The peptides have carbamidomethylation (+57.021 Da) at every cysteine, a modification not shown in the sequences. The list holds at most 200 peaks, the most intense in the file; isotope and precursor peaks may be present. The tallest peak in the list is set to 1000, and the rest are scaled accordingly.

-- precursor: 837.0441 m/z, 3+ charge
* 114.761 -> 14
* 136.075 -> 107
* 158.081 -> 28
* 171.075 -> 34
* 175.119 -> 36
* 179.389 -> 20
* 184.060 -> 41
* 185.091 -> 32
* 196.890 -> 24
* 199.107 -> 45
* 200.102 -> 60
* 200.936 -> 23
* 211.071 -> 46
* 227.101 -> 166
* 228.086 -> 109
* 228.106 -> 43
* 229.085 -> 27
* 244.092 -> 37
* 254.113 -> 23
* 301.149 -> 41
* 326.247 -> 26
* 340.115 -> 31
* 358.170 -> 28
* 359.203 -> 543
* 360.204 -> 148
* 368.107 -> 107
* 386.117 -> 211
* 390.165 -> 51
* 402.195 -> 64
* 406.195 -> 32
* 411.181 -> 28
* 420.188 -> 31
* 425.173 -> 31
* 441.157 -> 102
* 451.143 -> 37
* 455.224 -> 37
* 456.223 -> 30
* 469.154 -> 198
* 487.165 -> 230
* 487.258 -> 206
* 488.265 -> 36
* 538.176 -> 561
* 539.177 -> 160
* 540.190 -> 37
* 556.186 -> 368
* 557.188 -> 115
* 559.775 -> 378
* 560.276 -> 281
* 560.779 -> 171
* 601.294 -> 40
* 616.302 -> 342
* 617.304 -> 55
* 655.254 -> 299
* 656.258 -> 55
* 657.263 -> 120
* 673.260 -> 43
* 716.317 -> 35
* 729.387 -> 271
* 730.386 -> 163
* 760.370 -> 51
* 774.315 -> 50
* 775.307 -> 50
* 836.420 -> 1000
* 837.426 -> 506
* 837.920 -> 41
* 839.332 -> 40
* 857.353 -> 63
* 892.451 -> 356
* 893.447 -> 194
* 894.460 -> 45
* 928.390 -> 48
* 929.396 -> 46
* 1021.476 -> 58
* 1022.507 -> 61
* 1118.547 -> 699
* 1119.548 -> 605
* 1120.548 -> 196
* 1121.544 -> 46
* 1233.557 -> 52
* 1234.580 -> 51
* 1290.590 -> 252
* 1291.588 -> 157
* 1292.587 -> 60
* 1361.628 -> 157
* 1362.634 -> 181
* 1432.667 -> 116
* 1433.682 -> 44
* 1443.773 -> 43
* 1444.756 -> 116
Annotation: 175.119: y1, 359.203: y3, 487.258: y4, 616.302: y5, 729.387: y6, 892.451: y7, 1118.547: y9, 559.775: y9^2, 1233.557: y10, 1290.590: y11, 1361.628: y12, 1432.667: y13, 185.091: internal PS, 199.107: internal PE-28, 200.102: internal AQ, 227.101: internal PE, 244.092: internal AGD, 301.149: internal TAQ, 390.165: internal PEY, 402.195: internal TTAQ, 406.195: internal EYL, 136.075: immonium Y, 228.106: internal PE M+1, 360.204: y3 M+1, 488.265: y4 M+1, 560.276: y9^2 M+1, 560.779: y9^2 M+2, 617.304: y5 M+1, 730.386: y6 M+1, 893.447: y7 M+1, 1119.548: y9 M+1, 1120.548: y9 M+2, 1121.544: y9 M+3, 1291.588: y11 M+1, 1292.587: y11 M+2, 1362.634: y12 M+1, 1433.682: y13 M+1
Potential peptides: {"(carb)-ESETSVTTAQAAGDPEYLEQPSR": "99%"}
Modifications: carbamylation on the N-terminus
Formula: C103H161N29O44
Calculated mass: 2508.1252 Da
Bond coverage: 11 of 22
Order not fixed by the main ion series: E1-Q10, P15-E16, P21-S22

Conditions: Organism of origin: Homo sapiens. Peptides were generated by digestion with trypsin. The method of fragmentation was HCD.